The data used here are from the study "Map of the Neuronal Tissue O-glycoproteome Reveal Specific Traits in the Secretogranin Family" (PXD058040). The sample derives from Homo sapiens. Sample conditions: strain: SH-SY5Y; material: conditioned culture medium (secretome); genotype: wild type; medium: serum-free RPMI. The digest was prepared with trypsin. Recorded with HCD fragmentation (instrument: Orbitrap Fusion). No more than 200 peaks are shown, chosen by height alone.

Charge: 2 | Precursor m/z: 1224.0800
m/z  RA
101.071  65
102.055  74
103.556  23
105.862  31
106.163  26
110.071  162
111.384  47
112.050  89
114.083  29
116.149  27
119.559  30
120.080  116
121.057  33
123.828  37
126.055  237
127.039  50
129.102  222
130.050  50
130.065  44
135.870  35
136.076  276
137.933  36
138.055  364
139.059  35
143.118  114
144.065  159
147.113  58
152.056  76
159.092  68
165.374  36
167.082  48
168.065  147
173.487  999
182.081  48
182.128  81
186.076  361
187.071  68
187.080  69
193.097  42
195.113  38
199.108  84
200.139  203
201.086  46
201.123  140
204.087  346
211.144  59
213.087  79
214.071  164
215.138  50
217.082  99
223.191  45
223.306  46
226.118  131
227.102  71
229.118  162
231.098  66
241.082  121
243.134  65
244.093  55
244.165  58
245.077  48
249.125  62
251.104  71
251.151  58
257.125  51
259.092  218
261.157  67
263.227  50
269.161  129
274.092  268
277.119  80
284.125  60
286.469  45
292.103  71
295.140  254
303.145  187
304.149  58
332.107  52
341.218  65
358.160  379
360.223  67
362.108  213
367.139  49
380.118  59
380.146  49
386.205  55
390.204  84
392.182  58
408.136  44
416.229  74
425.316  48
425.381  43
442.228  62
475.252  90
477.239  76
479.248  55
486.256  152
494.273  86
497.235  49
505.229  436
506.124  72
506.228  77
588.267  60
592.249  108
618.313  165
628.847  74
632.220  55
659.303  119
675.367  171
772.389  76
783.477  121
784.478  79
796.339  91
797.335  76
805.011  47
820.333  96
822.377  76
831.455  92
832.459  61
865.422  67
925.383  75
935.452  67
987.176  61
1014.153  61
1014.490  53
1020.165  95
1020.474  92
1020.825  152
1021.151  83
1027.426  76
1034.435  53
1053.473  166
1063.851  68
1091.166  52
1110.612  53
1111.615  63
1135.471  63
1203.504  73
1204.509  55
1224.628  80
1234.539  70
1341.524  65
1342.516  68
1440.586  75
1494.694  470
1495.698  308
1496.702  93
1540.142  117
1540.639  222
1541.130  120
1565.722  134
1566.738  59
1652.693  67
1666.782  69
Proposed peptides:
- DIEFIYTAPSSAVC(cys)GVSLDVGGK	90%
Mods: cysteinylation on C14
Elemental formula: C106H167N25O37S2
Mass error: +2.4 ppm
Matched intensity: 26%
Bond coverage: 14 of 22
From protein: Metalloproteinase inhibitor 2 (TIMP2, P16035)
Measured neutral mass: 2446.145 Da
Residues whose order the peaks leave open: D1-I2, P9-V13, G15-V16, S17-L18
What each peak is: 102.06 imm. E; 120.08 imm. F; 129.10 y1-H2O+; 136.08 imm. Y; 147.11 y1+; 201.12 a2+; 229.12 b2+; 261.16 y3+; 358.16 b3+; 360.22 y4+; 390.20 internal-IEF; 442.23 internal-PSSAV; 475.25 y5+; 505.23 b4+; 506.23 b4+ isotope; 618.31 b5+; 675.37 y7+; 831.46 y9+; 832.46 y9+ isotope; 935.45 b8-H2O+; 1053.47 y10+; 1494.69 y15+; 1495.70 y15+ isotope; 1496.70 y15+ 2nd isotope; 1565.72 y16+; 1566.74 y16+ isotope; 1666.78 y17+